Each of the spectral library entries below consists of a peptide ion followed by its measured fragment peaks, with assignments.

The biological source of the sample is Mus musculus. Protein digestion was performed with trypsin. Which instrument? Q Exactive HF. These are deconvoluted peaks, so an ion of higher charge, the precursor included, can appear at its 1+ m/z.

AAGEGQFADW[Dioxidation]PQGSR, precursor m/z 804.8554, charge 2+
143.08/4 b2;
159.08/3 int GE-CO;
171.25/4;
175.12/7 y1;
182.50/3;
186.09/8 int GQ;
187.07/19 int GE;
200.10/9 b3;
219.16/4;
238.79/4;
244.09/4 int GEG;
249.05/4;
260.34/4;
270.62/4;
301.15/7 a4;
305.02/4;
319.17/24 y3;
326.28/5;
329.15/7 b4;
351.28/4;
384.97/5;
544.29/53 y5;
575.42/6;
745.33/12 y6-NH3;
762.35/27 y6;
842.52/5;
843.51/10;
877.38/48 y7;
926.98/6;
948.42/100 y8;
977.74/5;
1095.49/95 y9;
1280.57/59 y11
Conf.: fairly high

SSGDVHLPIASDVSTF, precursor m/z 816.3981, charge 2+
143.08/7;
155.08/9;
161.09/6 int ST-CO;
166.09/20 y1;
167.02/7;
172.23/6;
176.61/9;
189.09/8 int ST;
207.11/7;
221.29/8;
223.32/7;
239.09/7;
267.13/29 y2;
274.87/7;
318.14/58;
354.17/9 y3;
355.07/41;
356.07/45;
369.18/9;
484.24/10 int PIASD;
501.77/13;
581.27/9;
583.25/26 b6;
594.64/12;
618.31/24;
620.96/11;
634.35/9;
662.18/9;
668.34/18 a7;
674.32/11;
696.33/94 b7;
712.89/18;
729.29/21;
736.39/11;
744.89/23;
781.41/11;
906.47/40 b9;
977.50/27 b10;
1112.34/11;
1179.57/100 b12;
1196.03/11;
1235.62/22;
1278.65/18;
1279.63/34;
1347.65/14 b14-H2O;
1615.71/12
Conf.: high